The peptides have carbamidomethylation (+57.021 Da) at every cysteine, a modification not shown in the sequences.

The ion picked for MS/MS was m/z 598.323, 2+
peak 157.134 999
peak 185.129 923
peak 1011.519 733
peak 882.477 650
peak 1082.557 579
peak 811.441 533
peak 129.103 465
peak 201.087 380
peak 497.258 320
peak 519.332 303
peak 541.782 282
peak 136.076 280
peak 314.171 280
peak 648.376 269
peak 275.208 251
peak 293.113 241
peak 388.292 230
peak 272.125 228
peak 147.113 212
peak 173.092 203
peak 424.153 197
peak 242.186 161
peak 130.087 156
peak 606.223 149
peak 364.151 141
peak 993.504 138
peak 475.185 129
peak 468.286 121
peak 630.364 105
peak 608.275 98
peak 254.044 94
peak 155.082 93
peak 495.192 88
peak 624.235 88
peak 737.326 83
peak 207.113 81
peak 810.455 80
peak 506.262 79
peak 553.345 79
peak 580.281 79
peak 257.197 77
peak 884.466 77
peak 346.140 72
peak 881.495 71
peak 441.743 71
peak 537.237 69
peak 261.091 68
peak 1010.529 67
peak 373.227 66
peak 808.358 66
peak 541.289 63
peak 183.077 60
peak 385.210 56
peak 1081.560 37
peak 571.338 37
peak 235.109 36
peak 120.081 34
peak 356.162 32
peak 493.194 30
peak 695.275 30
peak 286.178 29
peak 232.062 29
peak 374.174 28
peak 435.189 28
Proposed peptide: IAEAYQ(deam)MLKK
Conf.: 0.99
Other contenders: none close
Elemental formula: C54H90N12O16S
Theoretical neutral mass: 1194.6318 Da
Intensity explained: 86%
Species: Homo sapiens
Precursor neutral mass: 1194.631 Da
Peak annotations:
mz,ion
129.10,y1-H2O
130.09,y1-NH3
136.08,imm Y
147.11,y1
157.13,a2
173.09,AE-CO internal
183.08,AE-H2O internal
185.13,b2
201.09,AE internal
207.11,AY-CO internal
235.11,AY internal
242.19,LK internal
257.20,y2-H2O
261.09,Q(deam)M internal
272.13,AEA internal
275.21,y2
286.18,a3
293.11,YQ(deam) internal
314.17,b3
346.14,EAY-H2O internal
364.15,EAY internal
373.23,MLK internal
374.17,Q(deam)ML internal
385.21,b4
388.29,y3
424.15,YQ(deam)M internal
435.19,AEAY internal
441.74,y7(2+)
493.19,EAYQ(deam) internal
495.19,AYQ(deam)M internal
497.26,y8-H2O(2+)
506.26,y8(2+)
519.33,y4
537.24,YQ(deam)ML internal
541.78,y9(2+)
648.38,y5
808.36,b7
811.44,y6
882.48,y7
993.50,y8-H2O
1011.52,y8
1082.56,y9

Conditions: The analysed material came from Homo sapiens. Enzyme used for proteolysis: trypsin. Ions fragmented via HCD.